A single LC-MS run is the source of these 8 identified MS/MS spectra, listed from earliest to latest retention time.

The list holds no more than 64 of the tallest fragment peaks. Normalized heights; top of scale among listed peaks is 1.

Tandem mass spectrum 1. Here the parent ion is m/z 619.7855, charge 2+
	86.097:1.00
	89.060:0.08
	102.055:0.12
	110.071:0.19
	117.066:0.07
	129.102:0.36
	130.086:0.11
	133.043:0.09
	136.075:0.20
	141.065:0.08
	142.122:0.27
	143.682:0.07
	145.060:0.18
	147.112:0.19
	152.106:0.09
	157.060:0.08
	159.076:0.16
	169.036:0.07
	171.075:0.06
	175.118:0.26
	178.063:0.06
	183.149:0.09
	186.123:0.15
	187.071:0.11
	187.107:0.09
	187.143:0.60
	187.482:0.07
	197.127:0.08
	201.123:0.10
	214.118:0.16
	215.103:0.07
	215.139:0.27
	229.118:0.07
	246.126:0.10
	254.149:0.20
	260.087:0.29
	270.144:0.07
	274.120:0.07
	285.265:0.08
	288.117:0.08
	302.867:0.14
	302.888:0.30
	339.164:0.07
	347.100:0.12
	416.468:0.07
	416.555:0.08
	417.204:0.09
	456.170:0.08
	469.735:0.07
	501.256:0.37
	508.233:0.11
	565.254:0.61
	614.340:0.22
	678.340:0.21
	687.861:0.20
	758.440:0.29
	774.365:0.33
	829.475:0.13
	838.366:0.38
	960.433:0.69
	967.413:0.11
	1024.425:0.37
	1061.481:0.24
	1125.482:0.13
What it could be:
* LTGEC(+57.02)LGWM(+15.99)R 99%
Chemical formula: C52H83N15O16S2
What each peak is:
	86.097:1.00 "imm. L/I"
	89.060:0.08 "unassigned"
	102.055:0.12 "imm. E"
	110.071:0.19 "unassigned"
	117.066:0.07 "unassigned"
	129.102:0.36 "unassigned"
	130.086:0.11 "unassigned"
	133.043:0.09 "imm. C(cam)"
	136.075:0.20 "unassigned"
	141.065:0.08 "unassigned"
	142.122:0.27 "unassigned"
	143.682:0.07 "unassigned"
	145.060:0.18 "unassigned"
	147.112:0.19 "unassigned"
	152.106:0.09 "unassigned"
	157.060:0.08 "unassigned"
	159.076:0.16 "unassigned"
	169.036:0.07 "unassigned"
	171.075:0.06 "unassigned"
	175.118:0.26 "y(1)"
	178.063:0.06 "unassigned"
	183.149:0.09 "unassigned"
	186.123:0.15 "unassigned"
	187.071:0.11 "unassigned"
	187.107:0.09 "unassigned"
	187.143:0.60 "a(2)"
	187.482:0.07 "unassigned"
	197.127:0.08 "b(2)-H2O"
	201.123:0.10 "unassigned"
	214.118:0.16 "unassigned"
	215.103:0.07 "unassigned"
	215.139:0.27 "b(2)"
	229.118:0.07 "unassigned"
	246.126:0.10 "unassigned"
	254.149:0.20 "b(3)-H2O"
	260.087:0.29 "unassigned"
	270.144:0.07 "unassigned"
	274.120:0.07 "unassigned"
	285.265:0.08 "unassigned"
	288.117:0.08 "int(TGE)"
	302.867:0.14 "unassigned"
	302.888:0.30 "unassigned"
	339.164:0.07 "unassigned"
	347.100:0.12 "int(GEC(+57.02))"
	416.468:0.07 "unassigned"
	416.555:0.08 "unassigned"
	417.204:0.09 "unassigned"
	456.170:0.08 "unassigned"
	469.735:0.07 "unassigned"
	501.256:0.37 "y(4)-CH4SO"
	508.233:0.11 "y(3)"
	565.254:0.61 "y(4)"
	614.340:0.22 "y(5)-CH4SO"
	678.340:0.21 "y(5)"
	687.861:0.20 "unassigned"
	758.440:0.29 "unassigned"
	774.365:0.33 "y(6)-CH4SO"
	829.475:0.13 "unassigned"
	838.366:0.38 "y(6)"
	960.433:0.69 "y(8)-CH4SO"
	967.413:0.11 "y(7)"
	1024.425:0.37 "y(8)"
	1061.481:0.24 "y(9)-CH4SO"
	1125.482:0.13 "y(9)"

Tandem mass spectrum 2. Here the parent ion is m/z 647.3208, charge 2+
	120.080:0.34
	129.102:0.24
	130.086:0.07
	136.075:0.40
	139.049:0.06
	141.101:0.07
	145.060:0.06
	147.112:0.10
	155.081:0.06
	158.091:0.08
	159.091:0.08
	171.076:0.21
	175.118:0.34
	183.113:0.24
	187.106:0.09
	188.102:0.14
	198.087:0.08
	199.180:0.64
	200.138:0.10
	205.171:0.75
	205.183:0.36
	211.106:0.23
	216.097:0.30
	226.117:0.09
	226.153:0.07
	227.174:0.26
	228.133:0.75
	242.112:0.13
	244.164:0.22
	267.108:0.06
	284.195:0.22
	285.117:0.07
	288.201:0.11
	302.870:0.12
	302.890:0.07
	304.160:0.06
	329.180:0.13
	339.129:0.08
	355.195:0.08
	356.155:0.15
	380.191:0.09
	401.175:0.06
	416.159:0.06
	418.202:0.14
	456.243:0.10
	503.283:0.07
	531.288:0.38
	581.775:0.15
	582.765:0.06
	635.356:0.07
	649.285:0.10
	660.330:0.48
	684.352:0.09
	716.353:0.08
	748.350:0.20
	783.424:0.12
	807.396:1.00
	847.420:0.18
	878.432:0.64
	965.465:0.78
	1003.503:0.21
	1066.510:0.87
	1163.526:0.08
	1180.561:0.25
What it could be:
* INTSAFELNER 90%
Chemical formula: C55H88N16O20
What each peak is:
	120.080:0.34 "imm. F"
	129.102:0.24 "unassigned"
	130.086:0.07 "unassigned"
	136.075:0.40 "unassigned"
	139.049:0.06 "unassigned"
	141.101:0.07 "unassigned"
	145.060:0.06 "unassigned"
	147.112:0.10 "unassigned"
	155.081:0.06 "unassigned"
	158.091:0.08 "y(1)-NH3"
	159.091:0.08 "unassigned"
	171.076:0.21 "unassigned"
	175.118:0.34 "y(1)"
	183.113:0.24 "unassigned"
	187.106:0.09 "unassigned"
	188.102:0.14 "int(NT-CO)"
	198.087:0.08 "int(NT-H2O)"
	199.180:0.64 "unassigned"
	200.138:0.10 "a(2)"
	205.171:0.75 "unassigned"
	205.183:0.36 "unassigned"
	211.106:0.23 "b(2)-NH3"
	216.097:0.30 "int(NT)"
	226.117:0.09 "unassigned"
	226.153:0.07 "unassigned"
	227.174:0.26 "unassigned"
	228.133:0.75 "b(2)"
	242.112:0.13 "unassigned"
	244.164:0.22 "unassigned"
	267.108:0.06 "unassigned"
	284.195:0.22 "unassigned"
	285.117:0.07 "unassigned"
	288.201:0.11 "unassigned"
	302.870:0.12 "unassigned"
	302.890:0.07 "unassigned"
	304.160:0.06 "y(2)"
	329.180:0.13 "b(3)"
	339.129:0.08 "unassigned"
	355.195:0.08 "unassigned"
	356.155:0.15 "unassigned"
	380.191:0.09 "unassigned"
	401.175:0.06 "y(3)-NH3"
	416.159:0.06 "unassigned"
	418.202:0.14 "y(3)"
	456.243:0.10 "unassigned"
	503.283:0.07 "unassigned"
	531.288:0.38 "y(4)"
	581.775:0.15 "y(10)-H2O++"
	582.765:0.06 "unassigned"
	635.356:0.07 "unassigned"
	649.285:0.10 "unassigned"
	660.330:0.48 "y(5)"
	684.352:0.09 "unassigned"
	716.353:0.08 "unassigned"
	748.350:0.20 "unassigned"
	783.424:0.12 "unassigned"
	807.396:1.00 "y(6)"
	847.420:0.18 "unassigned"
	878.432:0.64 "y(7)"
	965.465:0.78 "y(8)"
	1003.503:0.21 "unassigned"
	1066.510:0.87 "y(9)"
	1163.526:0.08 "y(10)-NH3"
	1180.561:0.25 "y(10)"

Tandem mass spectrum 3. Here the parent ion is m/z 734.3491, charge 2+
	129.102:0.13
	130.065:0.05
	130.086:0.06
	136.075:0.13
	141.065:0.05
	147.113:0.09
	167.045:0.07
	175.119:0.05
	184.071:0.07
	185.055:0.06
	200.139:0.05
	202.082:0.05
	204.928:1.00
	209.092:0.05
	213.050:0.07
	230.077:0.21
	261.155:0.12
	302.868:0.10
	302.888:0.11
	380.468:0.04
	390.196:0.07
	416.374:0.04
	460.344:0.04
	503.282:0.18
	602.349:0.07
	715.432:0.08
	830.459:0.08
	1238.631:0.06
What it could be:
* NDSGTYDLVLENK 99%
Chemical formula: C62H98N16O25
What each peak is:
	129.102:0.13 "y(1)-H2O"
	130.065:0.05 "unassigned"
	130.086:0.06 "y(1)-NH3"
	136.075:0.13 "imm. Y"
	141.065:0.05 "unassigned"
	147.113:0.09 "y(1)"
	167.045:0.07 "unassigned"
	175.119:0.05 "unassigned"
	184.071:0.07 "unassigned"
	185.055:0.06 "unassigned"
	200.139:0.05 "unassigned"
	202.082:0.05 "a(2)"
	204.928:1.00 "unassigned"
	209.092:0.05 "unassigned"
	213.050:0.07 "b(2)-NH3"
	230.077:0.21 "b(2)"
	261.155:0.12 "y(2)"
	302.868:0.10 "unassigned"
	302.888:0.11 "unassigned"
	380.468:0.04 "unassigned"
	390.196:0.07 "y(3)"
	416.374:0.04 "unassigned"
	460.344:0.04 "unassigned"
	503.282:0.18 "y(4)"
	602.349:0.07 "y(5)"
	715.432:0.08 "y(6)"
	830.459:0.08 "y(7)"
	1238.631:0.06 "y(11)"

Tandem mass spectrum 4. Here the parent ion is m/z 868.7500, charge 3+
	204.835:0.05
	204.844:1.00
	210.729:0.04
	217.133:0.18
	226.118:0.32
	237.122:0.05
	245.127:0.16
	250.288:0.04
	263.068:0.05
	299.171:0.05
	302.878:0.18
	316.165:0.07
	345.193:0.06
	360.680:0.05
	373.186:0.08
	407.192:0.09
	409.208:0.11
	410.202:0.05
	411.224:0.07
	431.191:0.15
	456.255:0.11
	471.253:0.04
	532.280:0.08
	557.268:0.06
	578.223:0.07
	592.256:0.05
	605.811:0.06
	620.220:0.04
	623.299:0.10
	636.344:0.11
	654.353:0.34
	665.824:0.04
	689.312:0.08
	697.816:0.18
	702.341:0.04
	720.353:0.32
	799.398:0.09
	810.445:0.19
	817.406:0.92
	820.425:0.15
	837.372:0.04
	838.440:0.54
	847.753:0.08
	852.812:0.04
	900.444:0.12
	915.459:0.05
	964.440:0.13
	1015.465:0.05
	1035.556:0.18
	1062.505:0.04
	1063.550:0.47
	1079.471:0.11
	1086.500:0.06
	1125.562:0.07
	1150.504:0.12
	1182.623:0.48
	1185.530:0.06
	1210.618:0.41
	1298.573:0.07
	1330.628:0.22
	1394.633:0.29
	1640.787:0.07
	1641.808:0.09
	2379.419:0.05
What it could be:
* VRAEPTPSPQFPFADM(+15.99)PPPDTYK 99%
Chemical formula: C119H174N28O36S
What each peak is:
	204.835:0.05 "unassigned"
	204.844:1.00 "unassigned"
	210.729:0.04 "unassigned"
	217.133:0.18 "int(FP-CO)"
	226.118:0.32 "int(PQ)"
	237.122:0.05 "unassigned"
	245.127:0.16 "int(FP)"
	250.288:0.04 "unassigned"
	263.068:0.05 "int(DM(+15.99))"
	299.171:0.05 "unassigned"
	302.878:0.18 "unassigned"
	316.165:0.07 "int(PFA)"
	345.193:0.06 "unassigned"
	360.680:0.05 "y(6)++"
	373.186:0.08 "int(PQF)"
	407.192:0.09 "int(PPPD)"
	409.208:0.11 "y(7)++"
	410.202:0.05 "int(PSPQ)"
	411.224:0.07 "y(3)"
	431.191:0.15 "int(PFAD)"
	456.255:0.11 "b(4)"
	471.253:0.04 "unassigned"
	532.280:0.08 "b(10)++"
	557.268:0.06 "int(PSPQF)"
	578.223:0.07 "int(PFADM(+15.99))"
	592.256:0.05 "unassigned"
	605.811:0.06 "b(11)++"
	620.220:0.04 "unassigned"
	623.299:0.10 "y(5)"
	636.344:0.11 "b(6)-H2O"
	654.353:0.34 "b(6)"
	665.824:0.04 "unassigned"
	689.312:0.08 "unassigned"
	697.816:0.18 "y(12)++"
	702.341:0.04 "y(6)-H2O"
	720.353:0.32 "y(6)"
	799.398:0.09 "y(7)-H2O"
	810.445:0.19 "a(8)"
	817.406:0.92 "y(7)"
	820.425:0.15 "b(8)-H2O"
	837.372:0.04 "unassigned"
	838.440:0.54 "b(8)"
	847.753:0.08 "unassigned"
	852.812:0.04 "unassigned"
	900.444:0.12 "y(8)-CH4SO"
	915.459:0.05 "unassigned"
	964.440:0.13 "y(8)"
	1015.465:0.05 "y(9)-CH4SO"
	1035.556:0.18 "a(10)"
	1062.505:0.04 "unassigned"
	1063.550:0.47 "b(10)"
	1079.471:0.11 "y(9)"
	1086.500:0.06 "y(10)-CH4SO"
	1125.562:0.07 "unassigned"
	1150.504:0.12 "y(10)"
	1182.623:0.48 "a(11)"
	1185.530:0.06 "unassigned"
	1210.618:0.41 "b(11)"
	1298.573:0.07 "unassigned"
	1330.628:0.22 "y(12)-CH4SO"
	1394.633:0.29 "y(12)"
	1640.787:0.07 "b(15)"
	1641.808:0.09 "unassigned"
	2379.419:0.05 "unassigned"

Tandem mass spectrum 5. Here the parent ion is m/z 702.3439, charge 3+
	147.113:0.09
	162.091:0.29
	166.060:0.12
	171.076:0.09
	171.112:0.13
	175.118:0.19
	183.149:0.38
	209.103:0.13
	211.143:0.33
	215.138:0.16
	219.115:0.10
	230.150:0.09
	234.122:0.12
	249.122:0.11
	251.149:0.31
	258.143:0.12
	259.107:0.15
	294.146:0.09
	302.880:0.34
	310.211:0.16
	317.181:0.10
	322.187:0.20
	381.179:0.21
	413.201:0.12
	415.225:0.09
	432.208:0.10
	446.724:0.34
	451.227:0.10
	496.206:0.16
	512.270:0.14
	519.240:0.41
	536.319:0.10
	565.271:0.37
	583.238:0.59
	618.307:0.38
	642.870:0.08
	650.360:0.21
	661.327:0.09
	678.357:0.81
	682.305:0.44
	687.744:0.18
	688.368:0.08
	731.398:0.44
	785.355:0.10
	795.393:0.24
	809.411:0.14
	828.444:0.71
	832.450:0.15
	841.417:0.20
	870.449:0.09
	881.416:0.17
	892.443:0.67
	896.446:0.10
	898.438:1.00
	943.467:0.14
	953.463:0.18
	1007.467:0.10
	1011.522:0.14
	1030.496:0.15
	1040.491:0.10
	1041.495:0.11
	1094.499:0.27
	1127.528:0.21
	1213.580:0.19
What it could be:
* IHAENLYGISDPLVSDSM(+15.99)K 99%
Chemical formula: C91H145N23O32S
What each peak is:
	147.113:0.09 "y(1)"
	162.091:0.29 "unassigned"
	166.060:0.12 "unassigned"
	171.076:0.09 "unassigned"
	171.112:0.13 "int(GI)"
	175.118:0.19 "unassigned"
	183.149:0.38 "int(PL-CO)"
	209.103:0.13 "int(HA)"
	211.143:0.33 "int(PL)"
	215.138:0.16 "unassigned"
	219.115:0.10 "unassigned"
	230.150:0.09 "y(2)-CH4SO"
	234.122:0.12 "unassigned"
	249.122:0.11 "unassigned"
	251.149:0.31 "b(2)"
	258.143:0.12 "int(GIS)"
	259.107:0.15 "unassigned"
	294.146:0.09 "y(2)"
	302.880:0.34 "unassigned"
	310.211:0.16 "int(PLV)"
	317.181:0.10 "y(3)-CH4SO"
	322.187:0.20 "b(3)"
	381.179:0.21 "y(3)"
	413.201:0.12 "int(ISDP)"
	415.225:0.09 "unassigned"
	432.208:0.10 "y(4)-CH4SO"
	446.724:0.34 "y(8)++"
	451.227:0.10 "b(4)"
	496.206:0.16 "y(4)"
	512.270:0.14 "int(PLVSD)"
	519.240:0.41 "y(5)-CH4SO"
	536.319:0.10 "unassigned"
	565.271:0.37 "b(5)"
	583.238:0.59 "y(5)"
	618.307:0.38 "y(6)-CH4SO"
	642.870:0.08 "unassigned"
	650.360:0.21 "a(6)"
	661.327:0.09 "b(6)-NH3"
	678.357:0.81 "b(6)"
	682.305:0.44 "y(6)"
	687.744:0.18 "unassigned"
	688.368:0.08 "unassigned"
	731.398:0.44 "unassigned"
	785.355:0.10 "unassigned"
	795.393:0.24 "y(7)"
	809.411:0.14 "unassigned"
	828.444:0.71 "y(8)-CH4SO"
	832.450:0.15 "unassigned"
	841.417:0.20 "b(7)"
	870.449:0.09 "a(8)"
	881.416:0.17 "b(8)-NH3"
	892.443:0.67 "y(8)"
	896.446:0.10 "unassigned"
	898.438:1.00 "b(8)"
	943.467:0.14 "y(9)-CH4SO"
	953.463:0.18 "unassigned"
	1007.467:0.10 "y(9)"
	1011.522:0.14 "b(9)"
	1030.496:0.15 "y(10)-CH4SO"
	1040.491:0.10 "unassigned"
	1041.495:0.11 "unassigned"
	1094.499:0.27 "y(10)"
	1127.528:0.21 "unassigned"
	1213.580:0.19 "b(11)"

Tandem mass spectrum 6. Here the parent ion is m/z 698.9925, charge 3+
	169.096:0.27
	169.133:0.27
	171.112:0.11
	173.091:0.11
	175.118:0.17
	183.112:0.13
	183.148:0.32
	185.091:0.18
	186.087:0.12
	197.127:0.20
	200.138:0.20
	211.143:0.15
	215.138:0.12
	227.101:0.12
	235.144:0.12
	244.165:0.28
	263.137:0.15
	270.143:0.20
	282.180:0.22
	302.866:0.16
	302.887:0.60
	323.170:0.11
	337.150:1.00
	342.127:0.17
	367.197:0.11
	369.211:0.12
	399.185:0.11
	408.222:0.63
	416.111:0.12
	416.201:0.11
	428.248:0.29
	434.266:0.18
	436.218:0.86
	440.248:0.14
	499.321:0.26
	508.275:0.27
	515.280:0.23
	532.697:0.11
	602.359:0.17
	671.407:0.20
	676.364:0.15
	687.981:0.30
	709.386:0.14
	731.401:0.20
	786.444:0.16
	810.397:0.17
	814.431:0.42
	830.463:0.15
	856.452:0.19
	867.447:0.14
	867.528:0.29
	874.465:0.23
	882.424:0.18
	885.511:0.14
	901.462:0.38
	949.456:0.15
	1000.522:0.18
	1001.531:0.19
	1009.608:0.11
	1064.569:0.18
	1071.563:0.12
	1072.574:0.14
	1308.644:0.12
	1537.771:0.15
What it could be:
* NAM(+15.99)PEDIDEYAVEIEGKR 90%
Chemical formula: C88H139N23O34S
What each peak is:
	169.096:0.27 "unassigned"
	169.133:0.27 "unassigned"
	171.112:0.11 "unassigned"
	173.091:0.11 "unassigned"
	175.118:0.17 "y(1)"
	183.112:0.13 "unassigned"
	183.148:0.32 "unassigned"
	185.091:0.18 "unassigned"
	186.087:0.12 "b(2)"
	197.127:0.20 "unassigned"
	200.138:0.20 "unassigned"
	211.143:0.15 "unassigned"
	215.138:0.12 "unassigned"
	227.101:0.12 "unassigned"
	235.144:0.12 "unassigned"
	244.165:0.28 "unassigned"
	263.137:0.15 "unassigned"
	270.143:0.20 "unassigned"
	282.180:0.22 "unassigned"
	302.866:0.16 "unassigned"
	302.887:0.60 "unassigned"
	323.170:0.11 "unassigned"
	337.150:1.00 "unassigned"
	342.127:0.17 "unassigned"
	367.197:0.11 "unassigned"
	369.211:0.12 "unassigned"
	399.185:0.11 "unassigned"
	408.222:0.63 "unassigned"
	416.111:0.12 "unassigned"
	416.201:0.11 "unassigned"
	428.248:0.29 "unassigned"
	434.266:0.18 "unassigned"
	436.218:0.86 "unassigned"
	440.248:0.14 "unassigned"
	499.321:0.26 "unassigned"
	508.275:0.27 "unassigned"
	515.280:0.23 "unassigned"
	532.697:0.11 "unassigned"
	602.359:0.17 "y(5)"
	671.407:0.20 "unassigned"
	676.364:0.15 "unassigned"
	687.981:0.30 "unassigned"
	709.386:0.14 "unassigned"
	731.401:0.20 "y(6)"
	786.444:0.16 "unassigned"
	810.397:0.17 "unassigned"
	814.431:0.42 "unassigned"
	830.463:0.15 "y(7)"
	856.452:0.19 "unassigned"
	867.447:0.14 "unassigned"
	867.528:0.29 "unassigned"
	874.465:0.23 "unassigned"
	882.424:0.18 "unassigned"
	885.511:0.14 "unassigned"
	901.462:0.38 "unassigned"
	949.456:0.15 "unassigned"
	1000.522:0.18 "unassigned"
	1001.531:0.19 "unassigned"
	1009.608:0.11 "unassigned"
	1064.569:0.18 "y(9)"
	1071.563:0.12 "unassigned"
	1072.574:0.14 "unassigned"
	1308.644:0.12 "y(11)"
	1537.771:0.15 "unassigned"
Probable second peptide in the scan: APPIEPAPTPIAAPVTAPVVGK (3+, m/z 698.40): 169.096 = b(2), 499.321 = y(5), 508.275 = b(5), 671.407 = y(7), 676.364 = b(7), 867.528 = y(9), 874.465 = b(9)

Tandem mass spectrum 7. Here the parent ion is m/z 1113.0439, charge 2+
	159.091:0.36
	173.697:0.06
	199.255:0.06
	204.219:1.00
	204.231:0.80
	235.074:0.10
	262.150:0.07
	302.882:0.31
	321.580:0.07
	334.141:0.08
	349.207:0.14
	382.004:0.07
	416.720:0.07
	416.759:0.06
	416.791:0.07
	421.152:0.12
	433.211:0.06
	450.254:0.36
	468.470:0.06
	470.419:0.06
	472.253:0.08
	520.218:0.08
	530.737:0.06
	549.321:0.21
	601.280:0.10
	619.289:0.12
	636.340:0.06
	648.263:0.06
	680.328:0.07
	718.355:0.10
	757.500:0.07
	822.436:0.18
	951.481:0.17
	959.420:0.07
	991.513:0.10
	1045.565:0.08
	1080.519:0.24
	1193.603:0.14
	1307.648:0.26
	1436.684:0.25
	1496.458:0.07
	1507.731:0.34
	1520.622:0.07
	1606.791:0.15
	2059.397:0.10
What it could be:
* VVWSM(+15.99)VAENLEEC(+57.02)IVTTTK 99%
Chemical formula: C96H157N23O33S2
What each peak is:
	159.091:0.36 "imm. W"
	173.697:0.06 "unassigned"
	199.255:0.06 "unassigned"
	204.219:1.00 "unassigned"
	204.231:0.80 "unassigned"
	235.074:0.10 "int(SM(+15.99))"
	262.150:0.07 "unassigned"
	302.882:0.31 "unassigned"
	321.580:0.07 "unassigned"
	334.141:0.08 "int(SM(+15.99)V)"
	349.207:0.14 "y(3)"
	382.004:0.07 "unassigned"
	416.720:0.07 "unassigned"
	416.759:0.06 "unassigned"
	416.791:0.07 "unassigned"
	421.152:0.12 "int(WSM(+15.99))"
	433.211:0.06 "unassigned"
	450.254:0.36 "y(4)"
	468.470:0.06 "unassigned"
	470.419:0.06 "unassigned"
	472.253:0.08 "b(4)"
	520.218:0.08 "int(VWSM(+15.99))"
	530.737:0.06 "unassigned"
	549.321:0.21 "y(5)"
	601.280:0.10 "b(5)-H2O"
	619.289:0.12 "b(5)"
	636.340:0.06 "unassigned"
	648.263:0.06 "unassigned"
	680.328:0.07 "unassigned"
	718.355:0.10 "b(6)"
	757.500:0.07 "unassigned"
	822.436:0.18 "y(7)"
	951.481:0.17 "y(8)"
	959.420:0.07 "unassigned"
	991.513:0.10 "unassigned"
	1045.565:0.08 "unassigned"
	1080.519:0.24 "y(9)"
	1193.603:0.14 "y(10)"
	1307.648:0.26 "y(11)"
	1436.684:0.25 "y(12)"
	1496.458:0.07 "unassigned"
	1507.731:0.34 "y(13)"
	1520.622:0.07 "unassigned"
	1606.791:0.15 "y(14)"
	2059.397:0.10 "unassigned"

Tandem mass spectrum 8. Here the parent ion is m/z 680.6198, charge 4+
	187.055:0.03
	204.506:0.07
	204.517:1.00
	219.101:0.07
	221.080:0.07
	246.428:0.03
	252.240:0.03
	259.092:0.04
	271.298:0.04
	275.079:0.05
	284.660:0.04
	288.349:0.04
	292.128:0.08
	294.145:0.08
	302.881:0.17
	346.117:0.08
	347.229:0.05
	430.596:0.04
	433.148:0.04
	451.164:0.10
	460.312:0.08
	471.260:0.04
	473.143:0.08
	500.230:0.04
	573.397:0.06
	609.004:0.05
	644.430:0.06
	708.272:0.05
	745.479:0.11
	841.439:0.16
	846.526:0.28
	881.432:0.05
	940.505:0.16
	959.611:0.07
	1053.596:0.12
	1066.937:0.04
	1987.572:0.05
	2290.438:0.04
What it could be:
* VKLDQAGEVLYQAC(+57.02)NAITTAILTVK 90%
Chemical formula: C120H203N31O38S
What each peak is:
	187.055:0.03 "unassigned"
	204.506:0.07 "unassigned"
	204.517:1.00 "unassigned"
	219.101:0.07 "unassigned"
	221.080:0.07 "unassigned"
	246.428:0.03 "unassigned"
	252.240:0.03 "unassigned"
	259.092:0.04 "unassigned"
	271.298:0.04 "unassigned"
	275.079:0.05 "unassigned"
	284.660:0.04 "unassigned"
	288.349:0.04 "unassigned"
	292.128:0.08 "unassigned"
	294.145:0.08 "unassigned"
	302.881:0.17 "unassigned"
	346.117:0.08 "int(AC(+57.02)N)"
	347.229:0.05 "y(3)"
	430.596:0.04 "unassigned"
	433.148:0.04 "unassigned"
	451.164:0.10 "unassigned"
	460.312:0.08 "y(4)"
	471.260:0.04 "unassigned"
	473.143:0.08 "unassigned"
	500.230:0.04 "unassigned"
	573.397:0.06 "y(5)"
	609.004:0.05 "unassigned"
	644.430:0.06 "y(6)"
	708.272:0.05 "unassigned"
	745.479:0.11 "y(7)"
	841.439:0.16 "b(8)"
	846.526:0.28 "y(8)"
	881.432:0.05 "unassigned"
	940.505:0.16 "b(9)"
	959.611:0.07 "y(9)"
	1053.596:0.12 "b(10)"
	1066.937:0.04 "unassigned"
	1987.572:0.05 "unassigned"
	2290.438:0.04 "unassigned"

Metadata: In terms of species, the sample is from Mus musculus. Recorded for this sample: genotype: wild type; treatment: anti-MCCA antibody pull-down. The protease used was trypsin. Recorded with HCD fragmentation (instrument: Q Exactive).